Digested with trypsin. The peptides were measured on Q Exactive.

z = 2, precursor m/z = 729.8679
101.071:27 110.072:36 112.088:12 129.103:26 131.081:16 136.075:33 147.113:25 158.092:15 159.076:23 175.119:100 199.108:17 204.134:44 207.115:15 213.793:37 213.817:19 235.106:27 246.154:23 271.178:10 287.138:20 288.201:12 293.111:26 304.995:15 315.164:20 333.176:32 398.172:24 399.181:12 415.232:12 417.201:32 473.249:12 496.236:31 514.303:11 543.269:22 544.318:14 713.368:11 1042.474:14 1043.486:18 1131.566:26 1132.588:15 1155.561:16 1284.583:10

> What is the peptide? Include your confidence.
SAQIDDREQQLR
Posterior probability: 99%

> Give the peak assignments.
175.119: y1; 288.201: y2; 544.318: y4; 415.232: y6++; 159.076: b2; 287.138: b3; 1043.486: b9; 158.092: y1-NH3; 271.178: y2-NH3; 1042.474: y8-NH3; 1155.561: y9-NH3; 131.081: a2; 101.071: imm. Q; 112.088: imm. R-NH3

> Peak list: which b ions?
b2, b3 and b9.